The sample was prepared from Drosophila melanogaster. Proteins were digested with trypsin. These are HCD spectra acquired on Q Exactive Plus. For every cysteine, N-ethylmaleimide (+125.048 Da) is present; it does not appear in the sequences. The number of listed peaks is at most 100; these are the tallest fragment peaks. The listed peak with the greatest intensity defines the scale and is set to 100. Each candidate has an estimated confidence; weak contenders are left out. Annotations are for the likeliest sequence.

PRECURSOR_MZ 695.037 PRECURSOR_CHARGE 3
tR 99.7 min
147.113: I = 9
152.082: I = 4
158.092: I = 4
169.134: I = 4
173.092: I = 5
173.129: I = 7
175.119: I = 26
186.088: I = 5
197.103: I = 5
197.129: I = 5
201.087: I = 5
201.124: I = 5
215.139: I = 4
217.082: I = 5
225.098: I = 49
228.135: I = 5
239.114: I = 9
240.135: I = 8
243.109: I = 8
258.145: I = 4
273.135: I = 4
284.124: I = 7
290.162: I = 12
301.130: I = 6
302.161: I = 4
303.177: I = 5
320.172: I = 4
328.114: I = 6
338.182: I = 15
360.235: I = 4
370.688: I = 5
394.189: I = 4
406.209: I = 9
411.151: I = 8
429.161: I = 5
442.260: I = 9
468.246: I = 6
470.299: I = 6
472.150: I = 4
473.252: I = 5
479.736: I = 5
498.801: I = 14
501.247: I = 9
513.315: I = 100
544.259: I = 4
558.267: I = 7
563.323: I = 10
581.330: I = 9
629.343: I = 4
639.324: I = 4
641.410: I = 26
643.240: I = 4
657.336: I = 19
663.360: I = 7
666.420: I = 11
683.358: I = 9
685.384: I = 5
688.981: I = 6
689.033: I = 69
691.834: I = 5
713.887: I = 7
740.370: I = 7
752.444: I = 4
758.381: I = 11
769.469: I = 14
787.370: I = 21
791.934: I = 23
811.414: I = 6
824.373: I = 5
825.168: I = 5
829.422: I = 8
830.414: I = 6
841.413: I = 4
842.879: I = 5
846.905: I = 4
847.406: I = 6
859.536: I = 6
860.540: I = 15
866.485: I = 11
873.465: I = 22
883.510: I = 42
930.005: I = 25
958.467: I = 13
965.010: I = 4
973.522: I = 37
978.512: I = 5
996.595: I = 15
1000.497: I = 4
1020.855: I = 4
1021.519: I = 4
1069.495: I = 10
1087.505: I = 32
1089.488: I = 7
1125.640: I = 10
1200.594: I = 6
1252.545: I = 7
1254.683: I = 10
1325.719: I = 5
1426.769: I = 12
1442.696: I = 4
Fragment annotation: 158.092 -> y1-NH3; 173.092 -> TA internal; 173.129 -> SL-CO internal; 175.119 -> y1; 197.103 -> a2; 201.087 -> AE internal; 201.124 -> SL internal; 225.098 -> b2; 228.135 -> IN internal; 240.135 -> GVT-H2O internal; 243.109 -> NQ internal; 258.145 -> GVT internal; 303.177 -> y2; 320.172 -> b3-H2O; 338.182 -> b3; 370.688 -> b7-H2O++; 406.209 -> b8-H2O++; 442.260 -> y7++; 473.252 -> a4; 479.736 -> b9++; 498.801 -> y8++; 501.247 -> b4; 513.315 -> y4; 544.259 -> b10++; 558.267 -> b5; 563.323 -> y9++; 629.343 -> a6; 639.324 -> b6-H2O; 641.410 -> y5; 657.336 -> b6; 663.360 -> y11++; 689.033 -> prec-H2O+++; 713.887 -> y12++; 740.370 -> b7-H2O; 752.444 -> y6-NH3; 758.381 -> b7; 769.469 -> y6; 791.934 -> y14++; 811.414 -> b8-H2O; 829.422 -> b8; 866.485 -> y7-NH3; 873.465 -> y15++; 883.510 -> y7; 930.005 -> y16++; 958.467 -> b9; 965.010 -> y17-NH3++; 973.522 -> y17++; 996.595 -> y8; 1069.495 -> b10-H2O; 1087.505 -> b10; 1125.640 -> y9; 1200.594 -> b11; 1254.683 -> y10; 1325.719 -> y11; 1426.769 -> y12; 1442.696 -> b13
Sequences that fit:
1. HSLYGVTAEEINQKPIQR	99%
Share of listed intensity explained: 74% | Bonds covered: 16 of 17 | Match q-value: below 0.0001 | Precursor neutral mass: 2082.089 Da | Order taken from the database: P15-I16